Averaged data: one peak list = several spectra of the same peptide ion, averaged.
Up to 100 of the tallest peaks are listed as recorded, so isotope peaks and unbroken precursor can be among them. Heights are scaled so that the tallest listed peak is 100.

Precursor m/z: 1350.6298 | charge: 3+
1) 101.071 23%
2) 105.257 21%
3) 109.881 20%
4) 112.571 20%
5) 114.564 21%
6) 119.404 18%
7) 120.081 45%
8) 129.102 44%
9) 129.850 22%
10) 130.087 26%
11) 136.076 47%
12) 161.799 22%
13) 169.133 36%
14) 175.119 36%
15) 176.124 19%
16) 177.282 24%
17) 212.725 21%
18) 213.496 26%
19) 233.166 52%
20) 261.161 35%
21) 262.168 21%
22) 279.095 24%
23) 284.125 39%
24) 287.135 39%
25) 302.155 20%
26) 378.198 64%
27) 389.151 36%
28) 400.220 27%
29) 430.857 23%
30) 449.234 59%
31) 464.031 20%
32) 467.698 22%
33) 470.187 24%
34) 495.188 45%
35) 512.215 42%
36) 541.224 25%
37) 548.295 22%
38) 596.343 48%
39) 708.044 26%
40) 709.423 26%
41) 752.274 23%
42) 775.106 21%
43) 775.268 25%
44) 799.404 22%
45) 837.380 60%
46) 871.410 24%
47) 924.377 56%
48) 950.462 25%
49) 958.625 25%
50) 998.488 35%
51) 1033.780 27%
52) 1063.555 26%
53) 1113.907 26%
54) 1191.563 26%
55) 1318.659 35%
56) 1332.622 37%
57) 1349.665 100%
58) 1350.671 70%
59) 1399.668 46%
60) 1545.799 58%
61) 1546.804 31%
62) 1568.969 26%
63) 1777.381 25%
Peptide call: YDNFIGGEWVAPADGEYYQN(deam)LTPVTGQLLC(cam)EVASSGK
How sure: leaning
Other possibilities: YDN(deam)FIGGEWVAPADGEYYQNLTPVTGQLLC(cam)EVASSGK [doubtful]
Source protein: Aldehyde dehydrogenase B (aldB, P37685); Protein's organism: Escherichia coli
Annotated peaks, taking the likeliest candidate: 378.198: y4, 837.380: y8, 449.234: y5, 1545.799: y15, 596.343: int. PVTGQL, 136.076: imm. Y, 1399.668: y26 2+, 120.081: imm. F, 129.102: y1-H2O, 287.135: int. TGQ, 284.125: int. PAD, 389.151: int. C(cam)EV, 1546.804: y15 13C, 400.220: int. TGQL, 1063.555: y10, 130.087: y1-NH3, 950.462: y9, 279.095: b2, 470.187: int. PADGE, 101.071: imm. Q, 548.295: y6

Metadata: Derived from Escherichia coli. For these spectra the fragmentation method was HCD.